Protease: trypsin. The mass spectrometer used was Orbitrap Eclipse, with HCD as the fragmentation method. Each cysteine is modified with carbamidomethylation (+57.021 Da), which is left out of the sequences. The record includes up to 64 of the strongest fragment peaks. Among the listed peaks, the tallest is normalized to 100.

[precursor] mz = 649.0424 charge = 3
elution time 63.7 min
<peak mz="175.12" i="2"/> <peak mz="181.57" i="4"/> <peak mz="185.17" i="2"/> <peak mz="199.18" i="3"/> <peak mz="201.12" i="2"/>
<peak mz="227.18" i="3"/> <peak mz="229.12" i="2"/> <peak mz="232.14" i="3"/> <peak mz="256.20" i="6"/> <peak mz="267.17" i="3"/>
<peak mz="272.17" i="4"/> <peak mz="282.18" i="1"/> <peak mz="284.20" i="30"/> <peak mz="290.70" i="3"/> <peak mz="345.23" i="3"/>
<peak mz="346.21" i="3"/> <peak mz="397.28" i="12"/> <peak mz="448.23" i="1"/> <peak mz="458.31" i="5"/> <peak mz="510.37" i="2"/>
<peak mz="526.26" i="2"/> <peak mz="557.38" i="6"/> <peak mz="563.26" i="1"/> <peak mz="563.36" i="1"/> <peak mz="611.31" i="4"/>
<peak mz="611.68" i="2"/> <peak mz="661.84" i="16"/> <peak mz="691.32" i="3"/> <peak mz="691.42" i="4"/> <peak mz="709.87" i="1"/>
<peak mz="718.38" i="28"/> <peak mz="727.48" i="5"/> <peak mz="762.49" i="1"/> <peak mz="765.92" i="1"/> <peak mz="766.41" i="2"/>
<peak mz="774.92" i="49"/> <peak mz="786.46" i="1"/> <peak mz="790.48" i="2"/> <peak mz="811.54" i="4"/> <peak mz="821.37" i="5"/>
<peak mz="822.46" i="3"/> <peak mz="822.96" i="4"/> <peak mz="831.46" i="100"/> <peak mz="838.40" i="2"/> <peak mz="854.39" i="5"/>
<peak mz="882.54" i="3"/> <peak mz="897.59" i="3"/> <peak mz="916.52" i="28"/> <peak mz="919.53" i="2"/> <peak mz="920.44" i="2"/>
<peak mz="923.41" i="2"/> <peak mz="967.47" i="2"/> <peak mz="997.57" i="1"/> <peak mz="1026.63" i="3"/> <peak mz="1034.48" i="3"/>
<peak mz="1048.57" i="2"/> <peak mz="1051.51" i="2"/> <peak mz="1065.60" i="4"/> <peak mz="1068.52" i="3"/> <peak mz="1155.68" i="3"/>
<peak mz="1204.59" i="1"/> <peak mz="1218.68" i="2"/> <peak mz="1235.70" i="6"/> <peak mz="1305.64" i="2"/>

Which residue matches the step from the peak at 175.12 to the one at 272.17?
Observed 97.05, residue mass 97.05, matched to proline (P).

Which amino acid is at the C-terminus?
Arginine, symbol R.

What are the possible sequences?
IK[Acetyl]LLLTK[Acetyl]NVSCYRPR 90%

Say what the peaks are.
175.12 → y1
199.18 → internal LL-CO
227.18 → internal LL
256.20 → a2
267.17 → b2-NH3
272.17 → y2
284.20 → b2
397.28 → b3
510.37 → b4
526.26 → y8++
611.31 → y9++
661.84 → y10++
709.87 → y11-NH3++
718.38 → y11++
765.92 → y12-H2O++
766.41 → y12-NH3++
774.92 → y12++
821.37 → y6-NH3
822.46 → y13-H2O++
822.96 → y13-NH3++
831.46 → y13++
838.40 → y6
916.52 → y14++
920.44 → y7-NH3
1034.48 → y8-NH3
1051.51 → y8
1204.59 → y9-NH3
1305.64 → y10-NH3